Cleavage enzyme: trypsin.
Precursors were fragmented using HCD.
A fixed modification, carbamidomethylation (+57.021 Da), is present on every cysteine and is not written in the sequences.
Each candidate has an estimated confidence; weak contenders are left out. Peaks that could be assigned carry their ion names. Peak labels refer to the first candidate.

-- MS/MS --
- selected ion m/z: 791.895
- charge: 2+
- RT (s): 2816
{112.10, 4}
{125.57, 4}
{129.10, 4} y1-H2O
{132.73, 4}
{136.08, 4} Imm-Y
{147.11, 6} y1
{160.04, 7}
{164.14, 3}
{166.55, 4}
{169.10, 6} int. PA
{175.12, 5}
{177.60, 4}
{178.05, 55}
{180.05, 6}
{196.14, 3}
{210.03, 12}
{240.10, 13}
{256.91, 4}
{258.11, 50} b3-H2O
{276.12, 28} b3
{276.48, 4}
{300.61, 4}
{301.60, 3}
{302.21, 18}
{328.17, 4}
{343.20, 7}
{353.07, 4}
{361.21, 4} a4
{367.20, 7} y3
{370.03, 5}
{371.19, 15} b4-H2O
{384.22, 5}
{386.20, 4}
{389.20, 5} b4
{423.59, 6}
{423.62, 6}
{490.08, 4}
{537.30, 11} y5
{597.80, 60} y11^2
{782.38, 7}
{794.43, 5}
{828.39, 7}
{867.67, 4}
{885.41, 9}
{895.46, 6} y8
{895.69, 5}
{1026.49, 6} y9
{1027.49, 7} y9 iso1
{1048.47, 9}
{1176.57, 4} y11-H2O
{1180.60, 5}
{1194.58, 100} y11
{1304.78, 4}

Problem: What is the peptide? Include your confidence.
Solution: SSTIPAMKDDGIGYK (0.99)

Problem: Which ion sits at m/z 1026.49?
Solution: Assignment for m/z 1026.49: y9, i.e. the last 9 residues (MKDDGIGYK), charge 1+.

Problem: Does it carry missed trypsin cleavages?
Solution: 1, C-terminal to K8.

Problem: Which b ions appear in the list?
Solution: b3 and b4.